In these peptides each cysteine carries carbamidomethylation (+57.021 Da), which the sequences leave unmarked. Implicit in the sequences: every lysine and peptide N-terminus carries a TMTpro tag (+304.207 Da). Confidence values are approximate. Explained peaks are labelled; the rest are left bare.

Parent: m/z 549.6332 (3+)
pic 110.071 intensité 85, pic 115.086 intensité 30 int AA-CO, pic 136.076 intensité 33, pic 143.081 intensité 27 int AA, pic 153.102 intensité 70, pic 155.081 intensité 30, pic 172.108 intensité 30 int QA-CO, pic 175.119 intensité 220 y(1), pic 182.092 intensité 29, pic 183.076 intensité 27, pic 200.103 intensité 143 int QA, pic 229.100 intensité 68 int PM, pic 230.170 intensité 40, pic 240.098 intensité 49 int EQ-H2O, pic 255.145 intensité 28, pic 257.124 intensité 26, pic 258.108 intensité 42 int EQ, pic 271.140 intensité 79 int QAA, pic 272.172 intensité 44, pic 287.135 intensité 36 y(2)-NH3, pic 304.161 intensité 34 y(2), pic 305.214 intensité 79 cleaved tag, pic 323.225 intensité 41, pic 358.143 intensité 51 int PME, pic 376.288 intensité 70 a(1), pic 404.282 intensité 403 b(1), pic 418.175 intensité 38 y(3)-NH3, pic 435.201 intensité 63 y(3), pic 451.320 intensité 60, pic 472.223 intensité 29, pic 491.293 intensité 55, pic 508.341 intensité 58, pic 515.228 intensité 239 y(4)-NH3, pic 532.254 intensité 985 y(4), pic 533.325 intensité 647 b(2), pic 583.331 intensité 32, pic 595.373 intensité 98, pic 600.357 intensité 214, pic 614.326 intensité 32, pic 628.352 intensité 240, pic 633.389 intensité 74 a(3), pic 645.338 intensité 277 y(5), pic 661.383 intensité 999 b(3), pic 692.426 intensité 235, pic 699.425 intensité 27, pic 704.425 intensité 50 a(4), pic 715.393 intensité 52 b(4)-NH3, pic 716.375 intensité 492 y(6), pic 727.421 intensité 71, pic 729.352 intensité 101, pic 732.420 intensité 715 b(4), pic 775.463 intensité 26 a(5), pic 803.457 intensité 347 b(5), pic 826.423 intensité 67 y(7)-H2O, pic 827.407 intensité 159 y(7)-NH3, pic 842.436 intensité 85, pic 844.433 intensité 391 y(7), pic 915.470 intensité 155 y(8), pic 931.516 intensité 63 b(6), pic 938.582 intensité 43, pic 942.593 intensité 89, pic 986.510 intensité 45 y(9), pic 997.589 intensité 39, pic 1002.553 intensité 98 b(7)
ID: VEQAAQAIPMER
Probability: 99%
Other contenders: none close
Modified residues: only the fixed ones
Source protein: Amyloid beta precursor like protein 1 (Aplp1, A6J9X4)
Location: 107-118
Measured neutral mass: 1645.878 Da
Order not fixed by the main ion series: none

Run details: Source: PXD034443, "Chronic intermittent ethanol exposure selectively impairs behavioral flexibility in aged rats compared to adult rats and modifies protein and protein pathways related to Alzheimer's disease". The sample material stems from Rattus norvegicus. Experimental condition: material: hippocampus; time: young adult (8 weeks old at start); tmt mix: ethanol gavage and water gavage rats; fraction: 18. The protease here was trypsin. Run on Q Exactive HF.